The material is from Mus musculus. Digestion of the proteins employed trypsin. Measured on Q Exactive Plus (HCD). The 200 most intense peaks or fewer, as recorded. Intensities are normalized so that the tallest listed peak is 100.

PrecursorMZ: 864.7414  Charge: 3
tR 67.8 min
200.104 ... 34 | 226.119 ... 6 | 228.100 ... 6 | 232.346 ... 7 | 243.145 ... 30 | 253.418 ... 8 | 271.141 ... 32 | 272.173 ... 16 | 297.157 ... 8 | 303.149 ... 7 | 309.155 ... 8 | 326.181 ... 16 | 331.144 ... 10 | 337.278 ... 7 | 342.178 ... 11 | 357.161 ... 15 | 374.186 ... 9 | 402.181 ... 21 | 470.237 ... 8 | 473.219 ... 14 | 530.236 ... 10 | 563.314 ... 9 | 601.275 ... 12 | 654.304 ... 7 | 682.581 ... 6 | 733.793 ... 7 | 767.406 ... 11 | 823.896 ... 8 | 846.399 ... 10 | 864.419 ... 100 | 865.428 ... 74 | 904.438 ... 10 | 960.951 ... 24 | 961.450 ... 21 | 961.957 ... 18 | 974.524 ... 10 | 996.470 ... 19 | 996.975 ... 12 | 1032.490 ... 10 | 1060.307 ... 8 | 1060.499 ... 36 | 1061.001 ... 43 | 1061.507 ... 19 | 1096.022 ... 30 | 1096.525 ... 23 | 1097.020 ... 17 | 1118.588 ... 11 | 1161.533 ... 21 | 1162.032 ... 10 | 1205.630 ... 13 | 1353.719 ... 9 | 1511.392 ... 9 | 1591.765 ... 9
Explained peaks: 200.10 (b3), 243.15 (a4), 271.14 (b4), 331.14 (internal AGAM), 374.19 (a5), 402.18 (b5), 473.22 (b6), 530.24 (b7), 563.31 (y6), 601.28 (b8), 654.30 (b9-H2O), 960.95 (y25^2), 961.45 (y25^2 isotope), 961.96 (y25^2 2nd isotope), 974.52 (y11), 996.47 (y26^2), 996.98 (y26^2 isotope), 1060.50 (y28^2), 1061.00 (y28^2 isotope), 1061.51 (y28^2 2nd isotope), 1096.02 (y29^2), 1096.53 (y29^2 isotope), 1097.02 (y29^2 2nd isotope), 1118.59 (y13), 1161.53 (y30^2), 1162.03 (y30^2 isotope), 1205.63 (y14), 1591.77 (y20)
Best match: AAGAMAGAAGGSGAGGSGGASGSGPSGLGSGSKK
How sure: 90%
Mods: none
Calculated monoisotopic mass: 2591.1994 Da
Precursor error: +1.1 ppm
Cleavages seen: 12 of 33
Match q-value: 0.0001
Neutral mass: 2591.202 Da
Order not fixed by the main ion series: A1-G3, G10-A14, G15-A20, G22-S23, G24-L28, G29-K34